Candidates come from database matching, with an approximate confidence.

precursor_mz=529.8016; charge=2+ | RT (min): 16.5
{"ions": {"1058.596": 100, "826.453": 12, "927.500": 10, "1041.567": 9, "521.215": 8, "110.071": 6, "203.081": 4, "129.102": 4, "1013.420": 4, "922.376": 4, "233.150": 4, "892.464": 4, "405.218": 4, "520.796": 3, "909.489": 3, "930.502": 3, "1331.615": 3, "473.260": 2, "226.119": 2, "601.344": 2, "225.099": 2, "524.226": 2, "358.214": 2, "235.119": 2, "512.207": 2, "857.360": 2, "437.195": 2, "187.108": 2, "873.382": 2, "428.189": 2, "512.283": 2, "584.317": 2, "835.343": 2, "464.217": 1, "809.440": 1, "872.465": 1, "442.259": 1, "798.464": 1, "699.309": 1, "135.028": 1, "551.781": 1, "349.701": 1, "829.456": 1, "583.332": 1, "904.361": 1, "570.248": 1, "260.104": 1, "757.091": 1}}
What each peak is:
m/z 233.150: y2
m/z 349.701: b6^2
m/z 405.218: b7-NH3^2
m/z 520.796: precursor-H2O^2
m/z 583.332: b5-H2O
m/z 584.317: b5-NH3
m/z 601.344: b5
m/z 798.464: a7
m/z 826.453: b7
m/z 829.456: y7
m/z 909.489: b8-H2O
m/z 927.500: b8
m/z 930.502: y8
m/z 1058.596: precursor
Leading candidate: KTRQSPQTL
Estimated probability: 99%
Mods: none | Theoretical neutral mass: 1057.5880 Da | Precursor mass error: +0.6 ppm | Intensity explained: 63% | Bond coverage: 6 of 8 | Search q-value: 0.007 | Protein: Serine/threonine-protein kinase VRK3 (VRK3, Q8IV63) | Protein positions: 132-140 | Neutral mass: 1057.589 Da | Order not shown by the fragments: R3-S5

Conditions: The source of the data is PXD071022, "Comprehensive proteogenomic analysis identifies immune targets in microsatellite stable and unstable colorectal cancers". In terms of species, the sample is from Homo sapiens. Sample conditions: material: primary tumor tissue (colon); clinical group: colorectal adenocarcinoma; extract: HLA class I peptides (W6/32 immunoprecipitation). Which protease was used? None; the peptides were measured undigested. Measured on Orbitrap Ascend.